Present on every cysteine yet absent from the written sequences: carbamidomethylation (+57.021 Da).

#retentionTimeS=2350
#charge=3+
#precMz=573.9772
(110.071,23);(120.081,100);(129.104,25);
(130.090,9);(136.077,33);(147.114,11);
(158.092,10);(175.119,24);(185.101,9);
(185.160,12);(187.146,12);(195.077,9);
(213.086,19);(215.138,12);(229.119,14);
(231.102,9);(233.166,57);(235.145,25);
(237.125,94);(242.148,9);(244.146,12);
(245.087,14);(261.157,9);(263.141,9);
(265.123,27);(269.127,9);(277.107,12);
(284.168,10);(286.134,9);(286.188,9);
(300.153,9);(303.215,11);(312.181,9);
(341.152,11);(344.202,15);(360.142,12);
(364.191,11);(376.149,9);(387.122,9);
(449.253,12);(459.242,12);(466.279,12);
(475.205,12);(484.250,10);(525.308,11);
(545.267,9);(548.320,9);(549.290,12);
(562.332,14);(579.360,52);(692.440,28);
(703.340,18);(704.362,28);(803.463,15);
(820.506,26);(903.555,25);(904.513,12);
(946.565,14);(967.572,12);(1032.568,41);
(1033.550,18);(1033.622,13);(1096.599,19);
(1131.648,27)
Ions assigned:
120.081 immonium F
233.166 a2+
579.360 y4+
136.077 immonium Y
692.440 y5+
1131.648 y9-CH4SO+
820.506 y6+
175.119 y1+
1096.599 y8+
344.202 b3-H2O+
562.332 y4-NH3+
449.253 y3-NH3+
466.279 y3+
303.215 y2+
158.092 y1-NH3+
261.157 b2+
286.188 y2-NH3+
Proposed sequence: FLTYVEM(ox)QILYKR
Confidence in the match: confident, 99%
Elemental formula: C81H126N18O21S; Calculated mass: 1718.9066 Da; Error: +1.9 ppm; Matched intensity: 38%; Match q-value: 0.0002; Protein match: Choline transporter-like protein (SLC44A5, A0A5F9C2E5); Position in protein: 128-140; Taxon: Oryctolagus cuniculus; Precursor neutral mass: 1718.910 Da; Order taken from the database: F1-L2, T3-V5, E6-M7

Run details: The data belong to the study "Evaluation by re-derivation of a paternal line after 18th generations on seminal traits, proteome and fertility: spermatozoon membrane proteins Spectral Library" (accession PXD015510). The material is from Oryctolagus cuniculus cuniculus. Conditions of this sample: strain: paternal line R; material: spermatozoa. Cleaved with trypsin. Run on TripleTOF 5600.